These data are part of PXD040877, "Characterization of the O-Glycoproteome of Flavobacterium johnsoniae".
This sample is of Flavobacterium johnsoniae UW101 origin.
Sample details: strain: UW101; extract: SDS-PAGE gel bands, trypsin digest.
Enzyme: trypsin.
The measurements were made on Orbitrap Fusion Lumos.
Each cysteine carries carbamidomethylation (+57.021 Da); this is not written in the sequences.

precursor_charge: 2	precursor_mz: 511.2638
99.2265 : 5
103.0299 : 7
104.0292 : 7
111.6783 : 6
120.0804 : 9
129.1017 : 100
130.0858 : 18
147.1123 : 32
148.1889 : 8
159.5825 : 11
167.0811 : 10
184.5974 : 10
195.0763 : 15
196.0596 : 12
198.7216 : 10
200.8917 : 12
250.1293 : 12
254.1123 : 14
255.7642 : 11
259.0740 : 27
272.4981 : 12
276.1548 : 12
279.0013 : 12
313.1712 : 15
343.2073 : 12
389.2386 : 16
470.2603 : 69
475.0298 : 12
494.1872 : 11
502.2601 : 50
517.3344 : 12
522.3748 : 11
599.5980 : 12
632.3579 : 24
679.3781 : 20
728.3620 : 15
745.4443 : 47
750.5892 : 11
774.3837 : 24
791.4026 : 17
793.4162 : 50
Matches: {"EM[Oxidation]IDKLEK": 0.99}
Theoretical neutral mass: 1020.5161 Da
Cleavages seen: 6 of 7
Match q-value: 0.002
Protein: HTH cro/C1-type domain-containing protein (Fjoh_2854, A5FFZ5)
Position in protein: 119-126
Precursor neutral mass: 1020.513 Da
Residues whose order the peaks leave open: E1-M2
Fragment ions: 129.1017 = y1-H2O, 130.0858 = y1-NH3, 147.1123 = y1, 259.0740 = b2-H2O, 276.1548 = y2, 389.2386 = y3, 502.2601 = p-H2O++, 517.3344 = y4, 632.3579 = y5, 728.3620 = b6-H2O, 745.4443 = y6